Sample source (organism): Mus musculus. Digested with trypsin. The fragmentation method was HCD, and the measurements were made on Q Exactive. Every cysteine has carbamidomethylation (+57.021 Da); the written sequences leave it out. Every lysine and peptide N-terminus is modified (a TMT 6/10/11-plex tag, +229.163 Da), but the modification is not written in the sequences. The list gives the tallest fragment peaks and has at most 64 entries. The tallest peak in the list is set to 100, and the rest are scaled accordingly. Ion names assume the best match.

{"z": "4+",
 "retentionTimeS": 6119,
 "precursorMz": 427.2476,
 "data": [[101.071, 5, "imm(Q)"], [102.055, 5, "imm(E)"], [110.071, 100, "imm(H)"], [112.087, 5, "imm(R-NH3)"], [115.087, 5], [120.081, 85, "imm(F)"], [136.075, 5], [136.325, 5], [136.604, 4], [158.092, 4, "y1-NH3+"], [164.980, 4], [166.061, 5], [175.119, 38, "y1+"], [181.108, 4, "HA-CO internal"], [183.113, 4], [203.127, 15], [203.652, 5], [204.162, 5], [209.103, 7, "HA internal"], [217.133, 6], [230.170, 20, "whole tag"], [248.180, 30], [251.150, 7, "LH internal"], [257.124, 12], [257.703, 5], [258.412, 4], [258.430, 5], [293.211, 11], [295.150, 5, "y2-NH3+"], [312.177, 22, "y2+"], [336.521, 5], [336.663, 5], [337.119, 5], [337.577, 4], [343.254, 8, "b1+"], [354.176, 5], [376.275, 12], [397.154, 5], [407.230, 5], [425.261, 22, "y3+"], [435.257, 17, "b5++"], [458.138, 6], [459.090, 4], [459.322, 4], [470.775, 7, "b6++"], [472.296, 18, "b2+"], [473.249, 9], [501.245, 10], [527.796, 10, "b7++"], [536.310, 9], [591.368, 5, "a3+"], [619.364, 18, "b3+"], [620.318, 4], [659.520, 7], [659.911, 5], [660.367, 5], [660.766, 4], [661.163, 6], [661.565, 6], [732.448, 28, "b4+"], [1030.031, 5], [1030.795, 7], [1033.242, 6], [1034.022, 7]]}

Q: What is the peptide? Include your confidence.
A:
* LEFLHANQVIHR | secure

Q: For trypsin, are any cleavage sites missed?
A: None present.

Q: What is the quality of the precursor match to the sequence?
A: The error is -0.8 ppm relative to the theoretical m/z of 427.2479.

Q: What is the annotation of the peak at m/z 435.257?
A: The identity of the m/z 435.257 peak is b5++: the first 5 residues (LEFLH), charge 2+.